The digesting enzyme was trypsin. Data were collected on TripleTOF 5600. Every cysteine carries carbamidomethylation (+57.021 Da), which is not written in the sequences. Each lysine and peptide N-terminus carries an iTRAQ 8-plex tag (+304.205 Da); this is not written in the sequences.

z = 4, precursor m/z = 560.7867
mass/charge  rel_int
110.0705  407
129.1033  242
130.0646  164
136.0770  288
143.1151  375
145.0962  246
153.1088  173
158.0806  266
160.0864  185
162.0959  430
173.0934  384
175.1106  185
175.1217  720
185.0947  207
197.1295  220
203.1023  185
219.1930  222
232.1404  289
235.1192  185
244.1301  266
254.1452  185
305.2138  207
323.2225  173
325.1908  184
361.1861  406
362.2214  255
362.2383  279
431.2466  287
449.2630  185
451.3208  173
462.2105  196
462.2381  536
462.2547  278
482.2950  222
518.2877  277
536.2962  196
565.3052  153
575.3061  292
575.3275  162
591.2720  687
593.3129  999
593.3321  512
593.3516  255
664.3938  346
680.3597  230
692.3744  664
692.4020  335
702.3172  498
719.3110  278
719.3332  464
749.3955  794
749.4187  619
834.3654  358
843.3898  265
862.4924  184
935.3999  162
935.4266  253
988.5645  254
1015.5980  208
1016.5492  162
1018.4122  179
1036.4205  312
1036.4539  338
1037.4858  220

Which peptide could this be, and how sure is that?
GSSGVGLTAAVTTDQETGER - 99%

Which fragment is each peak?
145.0962: int(TA-28); 173.0934: int(TA); 175.1217: y(1); 203.1023: int(TT); 244.1301: int(SGV); 305.2138: cleaved tag; 361.1861: y(3); 362.2383: b(1); 449.2630: b(2); 462.2381: y(4); 518.2877: b(3)-18; 536.2962: b(3); 575.3061: b(4)-18; 591.2720: y(5); 593.3129: b(4); 664.3938: a(5); 692.3744: b(5); 702.3172: y(6)-17; 719.3332: y(6); 749.4187: b(6); 834.3654: y(7); 862.4924: b(7); 935.3999: y(8); 1016.5492: b(9)-18; 1036.4539: y(9)